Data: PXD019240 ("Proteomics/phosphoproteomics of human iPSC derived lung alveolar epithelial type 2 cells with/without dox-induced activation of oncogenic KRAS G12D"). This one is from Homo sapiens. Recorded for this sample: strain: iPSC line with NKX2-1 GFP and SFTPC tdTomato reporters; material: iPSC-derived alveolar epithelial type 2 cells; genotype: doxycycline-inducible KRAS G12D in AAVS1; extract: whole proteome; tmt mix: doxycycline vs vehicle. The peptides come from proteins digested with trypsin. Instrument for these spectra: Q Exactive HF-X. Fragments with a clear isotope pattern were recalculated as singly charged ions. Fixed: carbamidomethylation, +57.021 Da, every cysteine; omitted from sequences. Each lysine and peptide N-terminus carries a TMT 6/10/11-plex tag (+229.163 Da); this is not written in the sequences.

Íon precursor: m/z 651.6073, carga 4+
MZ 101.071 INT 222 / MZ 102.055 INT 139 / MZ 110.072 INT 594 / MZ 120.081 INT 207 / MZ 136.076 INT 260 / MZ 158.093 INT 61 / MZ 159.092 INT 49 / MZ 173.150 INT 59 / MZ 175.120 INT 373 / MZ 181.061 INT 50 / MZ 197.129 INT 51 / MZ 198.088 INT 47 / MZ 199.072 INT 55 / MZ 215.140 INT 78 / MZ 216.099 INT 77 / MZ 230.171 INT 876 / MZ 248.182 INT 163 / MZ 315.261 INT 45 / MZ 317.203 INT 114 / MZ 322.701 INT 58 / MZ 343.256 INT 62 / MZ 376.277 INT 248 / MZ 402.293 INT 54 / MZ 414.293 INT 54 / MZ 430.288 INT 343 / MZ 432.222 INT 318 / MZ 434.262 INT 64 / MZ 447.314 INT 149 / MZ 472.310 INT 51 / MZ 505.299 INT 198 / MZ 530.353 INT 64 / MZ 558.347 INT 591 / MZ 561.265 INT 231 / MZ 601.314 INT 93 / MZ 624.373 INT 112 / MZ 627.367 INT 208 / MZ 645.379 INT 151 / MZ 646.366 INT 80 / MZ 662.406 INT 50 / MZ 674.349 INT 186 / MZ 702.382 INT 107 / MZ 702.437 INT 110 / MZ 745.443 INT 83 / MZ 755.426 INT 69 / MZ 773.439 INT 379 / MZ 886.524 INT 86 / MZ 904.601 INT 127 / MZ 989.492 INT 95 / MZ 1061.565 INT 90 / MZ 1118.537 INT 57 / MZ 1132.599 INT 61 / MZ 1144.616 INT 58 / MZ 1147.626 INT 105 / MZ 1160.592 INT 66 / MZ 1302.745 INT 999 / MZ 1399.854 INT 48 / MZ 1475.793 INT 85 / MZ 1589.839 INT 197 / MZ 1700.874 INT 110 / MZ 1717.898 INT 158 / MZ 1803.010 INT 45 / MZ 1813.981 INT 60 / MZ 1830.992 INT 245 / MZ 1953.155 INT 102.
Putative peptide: SLQSQLQNKESEVLEGAER
Match confidence: 0.99
Other contenders: none
PTMs: only the fixed ones | Chemical formula: C104[13C]8H189N29[15N]2O39 | Theoretical neutral mass: 2602.3968 Da | Matched intensity: 55% | Bonds covered: 15 of 18 | Protein: Golgin subfamily B member 1 (GOLGB1, Q14789) | Position in protein: 835-853 | Neutral mass: 2602.400 Da | Residues whose order the peaks leave open: S11-E12, G16-E18
Interpreted peaks:
MZ 101.071 INT 222 Imm-Q / MZ 102.055 INT 139 Imm-E / MZ 110.072 INT 594 ? / MZ 120.081 INT 207 ? / MZ 136.076 INT 260 ? / MZ 158.093 INT 61 y1-17 / MZ 159.092 INT 49 ? / MZ 173.150 INT 59 ? / MZ 175.120 INT 373 y1 / MZ 181.061 INT 50 ? / MZ 197.129 INT 51 ? / MZ 198.088 INT 47 internal QS-18 / MZ 199.072 INT 55 ? / MZ 215.140 INT 78 ? / MZ 216.099 INT 77 internal QS / MZ 230.171 INT 876 whole tag / MZ 248.182 INT 163 ? / MZ 315.261 INT 45 ? / MZ 317.203 INT 114 b1 / MZ 322.701 INT 58 ? / MZ 343.256 INT 62 ? / MZ 376.277 INT 248 ? / MZ 402.293 INT 54 a2 / MZ 414.293 INT 54 ? / MZ 430.288 INT 343 b2 / MZ 432.222 INT 318 y4 / MZ 434.262 INT 64 ? / MZ 447.314 INT 149 ? / MZ 472.310 INT 51 internal NK / MZ 505.299 INT 198 ? / MZ 530.353 INT 64 a3 / MZ 558.347 INT 591 b3 / MZ 561.265 INT 231 y5 / MZ 601.314 INT 93 ? / MZ 624.373 INT 112 ? / MZ 627.367 INT 208 b4-18 / MZ 645.379 INT 151 b4 / MZ 646.366 INT 80 ? / MZ 662.406 INT 50 ? / MZ 674.349 INT 186 y6 / MZ 702.382 INT 107 ? / MZ 702.437 INT 110 ? / MZ 745.443 INT 83 a5 / MZ 755.426 INT 69 b5-18 / MZ 773.439 INT 379 b5 / MZ 886.524 INT 86 b6 / MZ 904.601 INT 127 ? / MZ 989.492 INT 95 y9 / MZ 1061.565 INT 90 ? / MZ 1118.537 INT 57 y10 / MZ 1132.599 INT 61 ? / MZ 1144.616 INT 58 ? / MZ 1147.626 INT 105 ? / MZ 1160.592 INT 66 ? / MZ 1302.745 INT 999 ? / MZ 1399.854 INT 48 ? / MZ 1475.793 INT 85 y11 / MZ 1589.839 INT 197 y12 / MZ 1700.874 INT 110 y13-17 / MZ 1717.898 INT 158 y13 / MZ 1803.010 INT 45 a12 / MZ 1813.981 INT 60 b12-17 / MZ 1830.992 INT 245 b12 / MZ 1953.155 INT 102 ?.